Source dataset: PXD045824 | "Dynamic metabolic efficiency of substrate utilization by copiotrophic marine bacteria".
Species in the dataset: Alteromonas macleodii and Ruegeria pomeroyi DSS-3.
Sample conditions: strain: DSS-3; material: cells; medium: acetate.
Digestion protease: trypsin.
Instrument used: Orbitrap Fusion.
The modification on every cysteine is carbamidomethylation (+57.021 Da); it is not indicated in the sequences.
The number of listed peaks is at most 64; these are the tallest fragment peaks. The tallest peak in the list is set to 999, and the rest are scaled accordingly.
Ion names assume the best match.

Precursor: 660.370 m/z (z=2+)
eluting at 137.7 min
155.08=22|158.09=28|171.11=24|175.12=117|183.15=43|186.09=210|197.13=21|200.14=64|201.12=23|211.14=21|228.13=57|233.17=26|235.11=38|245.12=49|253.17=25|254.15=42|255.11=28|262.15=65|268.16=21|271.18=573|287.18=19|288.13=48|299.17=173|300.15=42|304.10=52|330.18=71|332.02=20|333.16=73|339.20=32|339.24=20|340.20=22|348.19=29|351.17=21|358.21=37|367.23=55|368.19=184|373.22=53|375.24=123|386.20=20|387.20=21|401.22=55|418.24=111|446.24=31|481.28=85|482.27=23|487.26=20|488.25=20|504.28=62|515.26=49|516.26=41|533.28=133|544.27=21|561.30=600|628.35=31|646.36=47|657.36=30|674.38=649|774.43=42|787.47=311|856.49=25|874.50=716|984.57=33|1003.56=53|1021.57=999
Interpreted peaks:
y1+ +R: 175.12
y2+ +S: 262.15
y3+ +L: 375.24
y4+ +E: 504.28
y5+ +G: 561.30
y6+ +L: 674.38
y7+ +I: 787.47
y8+ +S: 874.50
y9+ +F: 1021.57
b3+ +AGG: 186.09
b4+ +I: 299.17
b5+ +F: 446.24
y2-NH3+: 245.12
y3-NH3+: 358.21
y5-NH3+: 544.27
y6-NH3+: 657.36
y8-H2O+: 856.49
y9-H2O+: 1003.56
b6-H2O+: 515.26
b7-H2O+: 628.35
a3+: 158.09
a4+: 271.18
a5+: 418.24
int GI: 171.11
int SI: 201.12
int GGI: 228.13
int FS: 235.11
int IFS-H2O: 330.18
int IFS: 348.19
Candidate: AGGIFSILGELSR
Chance of being right: 99%
Intensity explained: 78%; Bond coverage: 10 of 12; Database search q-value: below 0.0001; Observed mass: 1318.725 Da; Order not shown by the fragments: A1-G3